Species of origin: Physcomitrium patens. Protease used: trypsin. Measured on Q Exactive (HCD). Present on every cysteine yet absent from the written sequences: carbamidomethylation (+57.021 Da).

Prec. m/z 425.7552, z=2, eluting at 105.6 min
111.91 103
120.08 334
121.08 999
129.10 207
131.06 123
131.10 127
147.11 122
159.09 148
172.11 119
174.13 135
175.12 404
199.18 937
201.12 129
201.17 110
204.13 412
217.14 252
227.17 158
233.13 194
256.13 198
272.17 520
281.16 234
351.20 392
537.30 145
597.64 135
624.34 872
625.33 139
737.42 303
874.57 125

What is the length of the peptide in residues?
8 residues long.

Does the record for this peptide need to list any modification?
Nope.

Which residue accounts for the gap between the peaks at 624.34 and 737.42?
The interval measures 113.08 and matches leucine or isoleucine (L/I), residue mass 113.08.

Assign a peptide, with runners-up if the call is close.
ILSSVFGK - 99%

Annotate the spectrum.
147.11 (y1 +K); 204.13 (y2 +G); 351.20 (y3 +F); 537.30 (y5 +SV); 624.34 (y6 +S); 737.42 (y7 +L); 227.17 (b2 +IL); 129.10 (y1-18); 199.18 (a2); 201.12 (int(LS)); 120.08 (F immonium)